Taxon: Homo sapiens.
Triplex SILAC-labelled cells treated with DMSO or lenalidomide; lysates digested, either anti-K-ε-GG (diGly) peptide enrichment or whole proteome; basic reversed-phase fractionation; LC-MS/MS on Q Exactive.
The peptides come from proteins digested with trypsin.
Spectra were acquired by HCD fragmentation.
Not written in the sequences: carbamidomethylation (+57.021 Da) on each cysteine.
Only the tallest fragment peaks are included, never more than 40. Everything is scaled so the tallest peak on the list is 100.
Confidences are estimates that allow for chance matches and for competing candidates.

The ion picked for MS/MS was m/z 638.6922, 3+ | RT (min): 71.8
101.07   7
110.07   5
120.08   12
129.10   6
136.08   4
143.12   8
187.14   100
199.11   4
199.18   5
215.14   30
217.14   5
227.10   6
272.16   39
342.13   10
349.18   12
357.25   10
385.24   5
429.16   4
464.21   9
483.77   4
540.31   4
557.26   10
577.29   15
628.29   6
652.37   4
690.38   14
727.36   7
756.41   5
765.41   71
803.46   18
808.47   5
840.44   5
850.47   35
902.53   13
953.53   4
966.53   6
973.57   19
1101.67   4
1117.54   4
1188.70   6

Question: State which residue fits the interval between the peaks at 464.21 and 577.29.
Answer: That is a gap of 113.08, so it matches leucine or isoleucine (L/I) (residue mass 113.08).

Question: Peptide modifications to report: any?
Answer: No, there is none to report.

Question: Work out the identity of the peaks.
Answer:
349.18	y3 +SSR
464.21	y4 +D
577.29	y5 +L
690.38	y6 +L
803.46	y7 +L
902.53	y8 +V
973.57	y9 +A
1101.67	y10 +K
1188.70	y11 +S
652.37	y12++ +D
765.41	y14++ +PE
850.47	y16++ +GL
215.14	b2 +TI
272.16	b3 +G
385.24	b4 +L
756.41	y14-H2O++
187.14	a2
357.25	a4
199.11	internal PE-CO
227.10	internal PE
342.13	internal PED
429.16	internal PEDS
557.26	internal PEDSK
628.29	internal PEDSKA

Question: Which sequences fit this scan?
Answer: TIGLPEDSKAVLLLDSSR
Assignment confidence: near certain, 99%
Other possibilities: none

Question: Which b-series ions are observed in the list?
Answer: b2, b3 and b4.

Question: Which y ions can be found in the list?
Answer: y3, y4, y5, y6, y7, y8, y9, y10, y11, y12, y14 and y16.

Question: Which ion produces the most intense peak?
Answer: m/z 187.14 corresponds to a2, i.e. the first 2 residues (TI), charge 1+, minus CO.